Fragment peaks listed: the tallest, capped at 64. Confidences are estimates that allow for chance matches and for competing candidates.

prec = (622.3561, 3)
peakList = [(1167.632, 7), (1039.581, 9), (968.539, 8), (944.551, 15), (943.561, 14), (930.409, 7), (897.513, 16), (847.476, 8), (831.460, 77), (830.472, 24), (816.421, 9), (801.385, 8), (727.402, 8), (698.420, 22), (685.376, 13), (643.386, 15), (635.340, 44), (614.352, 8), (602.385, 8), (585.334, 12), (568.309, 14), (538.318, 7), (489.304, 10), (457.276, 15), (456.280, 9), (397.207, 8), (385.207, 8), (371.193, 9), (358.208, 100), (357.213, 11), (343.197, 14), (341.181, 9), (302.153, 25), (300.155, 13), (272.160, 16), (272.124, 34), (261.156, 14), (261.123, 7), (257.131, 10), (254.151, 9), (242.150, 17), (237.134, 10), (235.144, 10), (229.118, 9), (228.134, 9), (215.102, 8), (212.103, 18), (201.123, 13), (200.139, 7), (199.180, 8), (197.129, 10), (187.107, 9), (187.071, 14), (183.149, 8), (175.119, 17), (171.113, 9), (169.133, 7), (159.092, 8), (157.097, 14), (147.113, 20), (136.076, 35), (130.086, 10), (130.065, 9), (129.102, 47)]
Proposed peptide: VGDVLKDLQAQIQVPNK (confidence 99%)
Calculated monoisotopic mass: 1864.0418 Da
Explained intensity: 41%
Backbone bonds with an ion: 12 of 16
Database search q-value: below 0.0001
From protein: Transketolase (tktb, A0A8C4HB22)
Organism: Dicentrarchus labrax
Precursor neutral mass: 1864.046 Da
Order not fixed by the main ion series: V1-G2, L5-D7, L8-Q9
Peak labels:
m/z 147.113: y1
m/z 261.156: y2
m/z 358.208: y3
m/z 457.276: y4
m/z 585.334: y5
m/z 698.420: y6
m/z 897.513: y8
m/z 157.097: b2
m/z 272.124: b3
m/z 371.193: b4
m/z 727.402: b7
m/z 968.539: b9
m/z 1039.581: b10
m/z 1167.632: b11
m/z 130.086: y1-NH3
m/z 341.181: y3-NH3
m/z 568.309: y5-NH3
m/z 129.102: a2
m/z 343.197: a4
m/z 357.213: int LKD
m/z 385.207: int GDVL
m/z 456.280: int DVLK

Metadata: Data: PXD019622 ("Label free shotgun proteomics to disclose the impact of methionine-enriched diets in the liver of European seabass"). The sample originates from Dicentrarchus labrax. Liver protein extracted in urea/thiourea/CHAPS, 2-D cleanup, SP3 preparation, Trypsin/LysC digestion; nanoLC on 50 cm C18 EASY-Spray column coupled to Q Exactive, positive DDA top-10 HCD; TOP3 precursor-intensity label-free quantification. Sample conditions: material: liver; time: 85 days of feeding. Proteins were proteolysed with trypsin. MS/MS acquired on Q Exactive.